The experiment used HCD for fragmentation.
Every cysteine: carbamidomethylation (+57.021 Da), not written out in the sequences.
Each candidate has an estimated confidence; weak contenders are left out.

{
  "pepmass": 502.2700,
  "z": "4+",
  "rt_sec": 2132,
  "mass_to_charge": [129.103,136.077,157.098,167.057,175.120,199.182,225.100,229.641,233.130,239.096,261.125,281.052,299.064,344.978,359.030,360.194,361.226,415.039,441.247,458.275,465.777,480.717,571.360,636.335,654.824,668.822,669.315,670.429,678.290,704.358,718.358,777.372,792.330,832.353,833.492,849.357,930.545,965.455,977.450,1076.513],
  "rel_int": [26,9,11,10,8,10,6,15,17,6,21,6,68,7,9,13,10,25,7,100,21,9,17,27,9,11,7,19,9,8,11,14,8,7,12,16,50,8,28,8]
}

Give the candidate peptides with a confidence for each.
VGAYRDDNGKPYVLPSVR (prob. 99%)

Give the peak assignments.
a(2): 129.103
imm. Y: 136.077
b(2): 157.098
y(1): 175.120
y(4)²⁺: 229.641
PY-CO internal: 233.130
PY internal: 261.125
PYV internal: 360.194
y(3): 361.226
y(4)-NH3: 441.247
y(4): 458.275
y(8)²⁺: 465.777
y(5): 571.360
y(17)³⁺: 636.335
b(12)²⁺: 668.822
y(6): 670.429
b(13)²⁺: 718.358
y(7): 833.492
y(8): 930.545
b(10): 1076.513

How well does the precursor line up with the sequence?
+6.4 ppm, based on a calculated m/z of 502.2668.

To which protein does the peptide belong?
Aspartate aminotransferase, mitochondrial (GOT2, P00505), residues 64 to 81.